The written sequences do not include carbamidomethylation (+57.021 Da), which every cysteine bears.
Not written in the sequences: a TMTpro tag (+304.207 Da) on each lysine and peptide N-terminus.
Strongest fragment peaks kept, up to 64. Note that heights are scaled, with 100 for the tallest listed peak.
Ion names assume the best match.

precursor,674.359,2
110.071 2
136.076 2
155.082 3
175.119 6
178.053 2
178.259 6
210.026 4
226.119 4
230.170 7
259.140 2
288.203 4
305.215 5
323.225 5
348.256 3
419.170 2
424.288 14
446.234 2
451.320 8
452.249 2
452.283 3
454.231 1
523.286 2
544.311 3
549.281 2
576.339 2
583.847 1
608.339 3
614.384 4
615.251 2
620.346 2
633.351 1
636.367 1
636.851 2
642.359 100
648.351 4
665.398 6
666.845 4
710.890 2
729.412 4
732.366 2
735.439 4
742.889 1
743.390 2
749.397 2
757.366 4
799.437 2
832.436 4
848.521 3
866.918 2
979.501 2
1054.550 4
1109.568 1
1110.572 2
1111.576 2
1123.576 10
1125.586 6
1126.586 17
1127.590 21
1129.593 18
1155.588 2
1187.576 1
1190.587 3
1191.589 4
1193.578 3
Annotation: 175.119 (y1 +R), 549.281 (y4 +LCT), 648.351 (y5 +V), 749.397 (y6 +T), 452.283 (b1 +F), 799.437 (b4 +M[+15.9949]TV), 259.140 (y2-NH3), 419.170 (y3-NH3), 732.366 (y6-NH3), 832.436 (y7-CH4SO), 636.367 (b3-CH4SO), 735.439 (b4-CH4SO), 848.521 (b5-CH4SO), 1054.550 (b6-H2O), 1155.588 (b7-H2O), 424.288 (a1), 642.359 (parent-CH4SO++), 305.215 (intact tag)
Assignment: FM[+15.9949]TVLCTR
Estimated probability: 0.90
PTMs: oxidation on M2
Calculated monoisotopic mass: 1346.7011 Da
Explained intensity: 46%
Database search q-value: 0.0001
Protein match: Annexin A6 (Anxa6, P14824)
Taxon: Mus musculus

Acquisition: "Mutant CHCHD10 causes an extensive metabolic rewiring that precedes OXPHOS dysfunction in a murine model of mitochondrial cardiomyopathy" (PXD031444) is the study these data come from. Sample species: Mus musculus. Digestion of the proteins employed trypsin. Setup: Orbitrap Fusion Lumos, HCD.